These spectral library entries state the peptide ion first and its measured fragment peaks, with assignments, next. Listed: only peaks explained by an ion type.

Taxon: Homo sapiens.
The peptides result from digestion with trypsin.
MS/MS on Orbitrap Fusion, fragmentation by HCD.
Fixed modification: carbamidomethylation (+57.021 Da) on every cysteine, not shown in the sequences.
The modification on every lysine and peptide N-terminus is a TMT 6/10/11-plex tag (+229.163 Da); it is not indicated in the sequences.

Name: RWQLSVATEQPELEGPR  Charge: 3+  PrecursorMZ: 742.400
(797.414 | 100) (y7)
(329.192 | 50) (y3)
(450.765 | 50) (b5(2+))
(535.818 | 38) (b7(2+))
(500.299 | 34) (b6(2+))
(571.317 | 27) (y5)
(650.863 | 23) (b9(2+))
(925.472 | 20) (y8)
(1155.567 | 19) (y10)
(586.341 | 19) (b8(2+))
(1226.599 | 19) (y11)
(714.893 | 18) (b10(2+))
(908.450 | 18) (y8-NH3)
(683.377 | 18) (b3-NH3)
(1054.514 | 18) (y9)
(227.102 | 17) (PE internal)
(312.165 | 16) (y3-NH3)
(700.367 | 16) (y6)
(900.525 | 15) (b5)
(1300.715 | 15) (b9)
(971.598 | 14) (a6)
(1272.716 | 14) (a9)
(577.335 | 14) (b8-H2O(2+))
(175.119 | 13) (y1)
(230.170 | 12) (cleaved tag)
(255.145 | 12) (y2-NH3)
(883.500 | 11) (b5-NH3)
(458.233 | 11) (y4)
(441.757 | 11) (b5-H2O(2+))
(350.707 | 10) (b3(2+))
(199.107 | 10) (PE-CO internal)
(999.596 | 10) (b6)
Posterior probability: 0.99

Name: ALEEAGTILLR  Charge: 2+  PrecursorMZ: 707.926
(175.118 | 100) (y1)
(230.169 | 94) (cleaved tag)
(901.479 | 58) (b7)
(301.206 | 48) (b1)
(273.212 | 32) (a1)
(743.476 | 31) (y7)
(1114.641 | 28) (y10)
(883.474 | 26) (b7-H2O)
(800.430 | 25) (b6)
(1014.560 | 25) (b8)
(414.290 | 24) (b2)
(1001.559 | 24) (y9)
(543.333 | 23) (b3)
(271.176 | 15) (y2-NH3)
(158.092 | 14) (y1-NH3)
(1127.647 | 12) (b9)
(384.259 | 10) (y3-NH3)
(288.202 | 10) (y2)
(996.560 | 9) (b8-H2O)
(401.287 | 7) (y3)
(386.296 | 7) (a2)
Posterior probability: 0.99

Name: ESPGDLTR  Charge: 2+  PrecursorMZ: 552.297
(230.170 | 100) (cleaved tag)
(715.344 | 49) (b5)
(175.118 | 41) (y1)
(389.249 | 31) (y3)
(359.211 | 19) (b1)
(745.385 | 15) (y7)
(446.243 | 13) (b2)
(158.092 | 13) (y1-NH3)
(331.217 | 11) (a1)
(828.425 | 8) (b6)
(658.349 | 8) (y6)
(270.107 | 7) (PGD internal)
(259.139 | 7) (y2-NH3)
(600.317 | 6) (b4)
(929.466 | 6) (b7)
Posterior probability: 0.99

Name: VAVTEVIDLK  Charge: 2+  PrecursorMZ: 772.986
(230.170 | 100) (cleaved tag)
(376.275 | 30) (y1)
(489.359 | 19) (y2)
(400.275 | 17) (b2)
(329.238 | 16) (b1)
(301.242 | 11) (a1)
(1056.612 | 10) (b8)
(499.345 | 10) (b3)
(604.385 | 8) (y3)
Posterior probability: 0.99

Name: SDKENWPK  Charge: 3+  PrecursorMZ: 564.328
(230.170 | 100) (cleaved tag)
(473.327 | 62) (y2)
(376.276 | 30) (y1)
(516.788 | 30) (b5(2+))
(432.228 | 20) (b2)
(609.831 | 13) (b6(2+))
(630.381 | 13) (y6(2+))
(459.765 | 11) (b4(2+))
(159.091 | 10) (imm. W)
(558.652 | 8) (prec-NH3(3+))
(1032.554 | 8) (b5)
(317.203 | 8) (b1)
Posterior probability: 0.99